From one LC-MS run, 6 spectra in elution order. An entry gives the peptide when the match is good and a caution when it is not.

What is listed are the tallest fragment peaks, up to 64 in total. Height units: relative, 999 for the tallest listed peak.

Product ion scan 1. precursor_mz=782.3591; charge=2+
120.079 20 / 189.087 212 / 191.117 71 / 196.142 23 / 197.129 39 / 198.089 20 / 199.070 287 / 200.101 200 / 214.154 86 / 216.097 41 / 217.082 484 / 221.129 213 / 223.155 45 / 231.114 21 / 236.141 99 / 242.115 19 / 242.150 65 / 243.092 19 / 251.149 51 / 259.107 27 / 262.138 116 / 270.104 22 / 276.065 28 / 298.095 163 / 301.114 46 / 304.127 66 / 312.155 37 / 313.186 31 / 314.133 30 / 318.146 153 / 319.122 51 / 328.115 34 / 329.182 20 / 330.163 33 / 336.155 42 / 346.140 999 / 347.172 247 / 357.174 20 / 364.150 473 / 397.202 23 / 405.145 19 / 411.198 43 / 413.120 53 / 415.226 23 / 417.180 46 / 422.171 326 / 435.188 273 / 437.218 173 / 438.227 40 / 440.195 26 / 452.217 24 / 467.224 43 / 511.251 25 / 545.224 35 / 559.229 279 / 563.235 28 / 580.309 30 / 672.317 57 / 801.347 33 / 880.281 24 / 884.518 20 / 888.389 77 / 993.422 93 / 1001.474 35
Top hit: N(+0.98)TFAQLSELHC(+57.02)DK, confident
Annotation: imm F (120.079); a2 (189.087); b2-H2O (199.070); internal-AQ (200.101); internal-QL-CO (214.154); b2 (217.082); internal-LH-CO (223.155); internal-QL (242.150); internal-LH (251.149); y2 (262.138); internal-HC(+57.02)-CO (270.104); internal-C(+57.02)D (276.065); internal-HC(+57.02) (298.095); internal-LSE-H2O (312.155); internal-AQL (313.186); internal-QLS (329.182); internal-LSE (330.163); a3 (336.155); b3-H2O (346.140); internal-FAQ (347.172); b3 (364.150); y3-NH3 (405.145); internal-HC(+57.02)D (413.120); b4-H2O (417.180); y3 (422.171); b4 (435.188); internal-SELH (467.224); y4 (559.229); y5 (672.317); y6 (801.347); y7 (888.389); y8 (1001.474)

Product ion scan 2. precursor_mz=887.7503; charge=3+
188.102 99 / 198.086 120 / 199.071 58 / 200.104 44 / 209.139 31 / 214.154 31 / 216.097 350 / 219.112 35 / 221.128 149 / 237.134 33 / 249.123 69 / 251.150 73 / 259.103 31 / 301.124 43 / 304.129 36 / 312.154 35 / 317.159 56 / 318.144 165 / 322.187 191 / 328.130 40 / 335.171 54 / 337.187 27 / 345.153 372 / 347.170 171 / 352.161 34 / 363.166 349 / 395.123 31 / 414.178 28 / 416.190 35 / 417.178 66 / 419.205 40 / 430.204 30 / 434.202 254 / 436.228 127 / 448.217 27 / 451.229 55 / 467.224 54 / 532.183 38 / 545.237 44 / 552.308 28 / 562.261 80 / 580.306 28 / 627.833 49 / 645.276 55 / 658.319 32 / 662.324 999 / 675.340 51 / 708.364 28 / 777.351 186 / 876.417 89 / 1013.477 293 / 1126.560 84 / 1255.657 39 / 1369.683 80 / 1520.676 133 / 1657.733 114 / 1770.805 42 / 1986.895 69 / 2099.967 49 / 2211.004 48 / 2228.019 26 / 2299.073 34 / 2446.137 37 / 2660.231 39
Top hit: NTFAQLSELHC(+47.98)DKLHVDPENFR, probable
Annotation: a2 (188.102); b2-H2O (198.086); b2-NH3 (199.071); internal-AQ (200.104); internal-HV-CO (209.139); b2 (216.097); internal-FA (219.112); internal-TF-CO (221.128); internal-HV (237.134); internal-TF (249.123); internal-LH (251.150); internal-VDP (312.154); y2 (322.187); a3 (335.171); b3-H2O (345.153); internal-FAQ (347.170); internal-HVD (352.161); b3 (363.166); internal-C(+47.98)DK (395.123); b4-H2O (416.190); b4-NH3 (417.178); y3-NH3 (419.205); y7-NH3++ (430.204); b4 (434.202); y3 (436.228); internal-TFAQ (448.217); internal-SELH (467.224); internal-HC(+47.98)DK (532.183); b5-NH3 (545.237); b5 (562.261); y10++ (627.833); b6-NH3 (658.319); y5 (662.324); b6 (675.340); y6 (777.351); y7 (876.417); y8 (1013.477); y9 (1126.560); y11 (1369.683); y12 (1520.676); y13 (1657.733); y14 (1770.805); y16 (1986.895); y17 (2099.967); y18-NH3 (2211.004); y18 (2228.019); y19 (2299.073); y20 (2446.137)

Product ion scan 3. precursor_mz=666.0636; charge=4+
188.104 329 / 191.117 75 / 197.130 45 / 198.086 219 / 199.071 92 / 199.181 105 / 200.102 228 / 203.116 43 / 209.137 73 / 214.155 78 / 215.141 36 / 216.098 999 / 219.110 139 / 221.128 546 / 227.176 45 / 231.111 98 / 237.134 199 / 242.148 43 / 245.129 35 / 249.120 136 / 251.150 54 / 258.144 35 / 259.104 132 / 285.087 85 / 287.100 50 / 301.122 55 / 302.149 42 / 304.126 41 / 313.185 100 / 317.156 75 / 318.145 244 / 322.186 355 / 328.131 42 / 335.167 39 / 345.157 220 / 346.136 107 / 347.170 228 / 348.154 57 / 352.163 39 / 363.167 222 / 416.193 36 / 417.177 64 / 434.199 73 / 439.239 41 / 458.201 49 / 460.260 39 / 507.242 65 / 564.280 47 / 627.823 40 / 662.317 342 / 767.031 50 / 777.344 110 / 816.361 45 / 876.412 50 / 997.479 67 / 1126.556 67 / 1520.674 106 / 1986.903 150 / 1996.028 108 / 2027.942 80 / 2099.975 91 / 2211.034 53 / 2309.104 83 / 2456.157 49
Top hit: NTFAQLSELHC(+47.98)DKLHVDPENFR, probable
Annotation: a2 (188.104); internal-FA-CO (191.117); b2-H2O (198.086); b2-NH3 (199.071); internal-AQ (200.102); internal-HV-CO (209.137); internal-QL-CO (214.155); b2 (216.098); internal-FA (219.110); internal-TF-CO (221.128); internal-TF-H2O (231.111); internal-HV (237.134); internal-QL (242.148); internal-TF (249.120); internal-LH (251.150); internal-AQL (313.185); y2 (322.186); a3 (335.167); b3-H2O (345.157); b3-NH3 (346.136); internal-FAQ (347.170); internal-HVD (352.163); b3 (363.167); b4-H2O (416.193); b4-NH3 (417.177); b4 (434.199); y8++ (507.242); y10++ (627.823); y5 (662.317); y19+++ (767.031); y6 (777.344); b14-NH3++ (816.361); y7 (876.412); y9 (1126.556); y12 (1520.674); y16 (1986.903); y17 (2099.975); y18-NH3 (2211.034)

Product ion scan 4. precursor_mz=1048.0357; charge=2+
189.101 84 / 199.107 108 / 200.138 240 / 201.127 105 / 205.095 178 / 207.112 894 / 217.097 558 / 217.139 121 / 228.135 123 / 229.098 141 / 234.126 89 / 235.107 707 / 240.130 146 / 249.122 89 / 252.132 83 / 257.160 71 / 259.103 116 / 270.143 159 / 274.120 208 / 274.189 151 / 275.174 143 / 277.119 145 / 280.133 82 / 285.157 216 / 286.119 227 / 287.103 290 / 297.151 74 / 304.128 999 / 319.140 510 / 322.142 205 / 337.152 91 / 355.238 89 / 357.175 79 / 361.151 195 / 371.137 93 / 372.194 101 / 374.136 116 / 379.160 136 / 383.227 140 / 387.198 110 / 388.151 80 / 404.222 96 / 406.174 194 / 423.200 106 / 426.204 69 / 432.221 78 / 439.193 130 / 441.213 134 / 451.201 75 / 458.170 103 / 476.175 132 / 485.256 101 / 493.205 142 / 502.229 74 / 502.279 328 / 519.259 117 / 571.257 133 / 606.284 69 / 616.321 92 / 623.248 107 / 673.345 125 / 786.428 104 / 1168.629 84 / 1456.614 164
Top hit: FSSFGNLSSPTAILGNPMVR, probable
Annotation: internal-PT (199.107); internal-NL-CO (200.138); internal-FG (205.095); a2 (207.112); b2-H2O (217.097); internal-NL (228.135); internal-PM (229.098); b2 (235.107); internal-PTA-H2O (252.132); y2-NH3 (257.160); internal-PTA (270.143); y2 (274.189); internal-GNL (285.157); b3-H2O (304.128); internal-FGN (319.140); b3 (322.142); internal-SPTA (357.175); internal-SSFG (379.160); internal-PTAI (383.227); internal-SFGN (406.174); internal-FGNL (432.221); b4-H2O (451.201); y4-NH3 (485.256); y4 (502.279); y5 (616.321); b6-NH3 (623.248); y6 (673.345); y7 (786.428)

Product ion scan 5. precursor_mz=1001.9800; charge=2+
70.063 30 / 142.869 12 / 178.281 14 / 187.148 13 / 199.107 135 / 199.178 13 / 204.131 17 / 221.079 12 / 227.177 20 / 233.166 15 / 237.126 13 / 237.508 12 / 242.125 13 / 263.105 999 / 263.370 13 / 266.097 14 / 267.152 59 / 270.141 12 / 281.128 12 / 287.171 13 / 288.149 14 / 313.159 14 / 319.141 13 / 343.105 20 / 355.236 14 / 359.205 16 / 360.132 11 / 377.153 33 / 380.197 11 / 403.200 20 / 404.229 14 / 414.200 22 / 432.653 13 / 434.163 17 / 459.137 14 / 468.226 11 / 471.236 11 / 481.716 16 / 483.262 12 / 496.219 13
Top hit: no confident match

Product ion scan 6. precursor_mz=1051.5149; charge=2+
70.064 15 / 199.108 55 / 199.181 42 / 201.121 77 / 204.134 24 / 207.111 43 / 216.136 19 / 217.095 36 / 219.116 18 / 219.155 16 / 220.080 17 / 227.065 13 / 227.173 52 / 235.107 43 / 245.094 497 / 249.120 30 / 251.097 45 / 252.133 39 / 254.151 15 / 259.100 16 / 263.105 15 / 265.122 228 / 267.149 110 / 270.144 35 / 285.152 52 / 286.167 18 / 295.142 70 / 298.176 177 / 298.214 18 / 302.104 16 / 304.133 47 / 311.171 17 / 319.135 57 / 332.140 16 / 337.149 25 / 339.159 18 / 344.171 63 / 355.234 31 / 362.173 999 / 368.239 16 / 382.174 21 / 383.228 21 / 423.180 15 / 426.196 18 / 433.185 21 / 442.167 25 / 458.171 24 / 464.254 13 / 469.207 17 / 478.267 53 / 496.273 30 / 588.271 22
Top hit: no confident match

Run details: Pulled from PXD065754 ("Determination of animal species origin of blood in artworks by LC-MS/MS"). Tryptic digestion (2 h, 25 °C, 50 mM NH4HCO3), C18 cleanup, dried; nanoLC on PepMap C18 trap and analytical column, formic acid water/acetonitrile gradient, ESI-Q-TOF MS/MS in positive mode, data-dependent top-10 fragmentation. Experimental condition: extract: tryptic peptide digest. Peptides were produced with trypsin as the protease. Which instrument? timsTOF HT.